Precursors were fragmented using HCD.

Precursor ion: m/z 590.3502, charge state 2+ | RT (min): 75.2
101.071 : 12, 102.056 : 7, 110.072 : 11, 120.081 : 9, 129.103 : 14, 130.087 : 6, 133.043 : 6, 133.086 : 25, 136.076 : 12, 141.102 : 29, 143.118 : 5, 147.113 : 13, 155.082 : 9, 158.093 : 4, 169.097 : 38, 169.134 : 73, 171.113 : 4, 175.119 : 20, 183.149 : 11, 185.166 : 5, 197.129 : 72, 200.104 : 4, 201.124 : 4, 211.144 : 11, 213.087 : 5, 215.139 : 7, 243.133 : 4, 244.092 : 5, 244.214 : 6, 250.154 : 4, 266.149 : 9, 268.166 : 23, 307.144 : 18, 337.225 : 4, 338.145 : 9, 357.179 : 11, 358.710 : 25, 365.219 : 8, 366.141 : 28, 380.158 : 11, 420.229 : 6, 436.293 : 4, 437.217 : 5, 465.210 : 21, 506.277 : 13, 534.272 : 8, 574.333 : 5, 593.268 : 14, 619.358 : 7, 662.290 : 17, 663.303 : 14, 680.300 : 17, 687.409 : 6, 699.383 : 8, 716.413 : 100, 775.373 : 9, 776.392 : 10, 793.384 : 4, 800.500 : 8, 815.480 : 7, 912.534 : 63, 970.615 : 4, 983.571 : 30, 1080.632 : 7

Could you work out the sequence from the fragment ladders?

Precursor record: m/z 590.3502 | charge 2+ | neutral mass 1178.686 Da.

Beginning at water plus a proton (19.018), read the y ions from the C-terminus:
y1 175.119: +156.101 = R
y ion 506.277: +331.158 = an unassigned stretch
y ion 619.358: +113.081 = L/I
y ion 716.413: +97.055 = P
y ion 815.480: +99.067 = V
y ion 912.534: +97.054 = P
y ion 983.571: +71.037 = A
y ion 1080.632: +97.061 = P
The whole peptide (MH+) lies 99.06 above the last y ion, matching V

b ions read from the N-terminal end; the starting point is a proton (1.007):
b2 197.129: +196.122 = a gap (could be P + V, in either order)
b3 268.166: +71.037 = A
b4 365.219: +97.053 = P

Putting the steps together: VPAPVPL<gap 331.158>R. This is not a full sequence. Mass does not tell L from I, so L stands for either.

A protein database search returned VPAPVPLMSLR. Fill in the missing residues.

331.158 Da is MSL, whose residues add up to 331.157.
Total: 1178.685 Da calculated, 1178.686 Da from the precursor.

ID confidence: firm, 99%
Explained peaks: 141.102 -> int PA-CO | 158.093 -> y1-NH3 | 169.097 -> int PA | 169.134 -> a2 | 175.119 -> y1 | 183.149 -> int PL-CO | 197.129 -> b2 | 201.124 -> int SL | 211.144 -> int PL | 250.154 -> b3-H2O | 266.149 -> int PAP | 268.166 -> b3 | 337.225 -> a4 | 358.710 -> y6++ | 365.219 -> b4 | 506.277 -> y4 | 619.358 -> y5 | 699.383 -> y6-NH3 | 716.413 -> y6 | 815.480 -> y7 | 912.534 -> y8 | 983.571 -> y9 | 1080.632 -> y10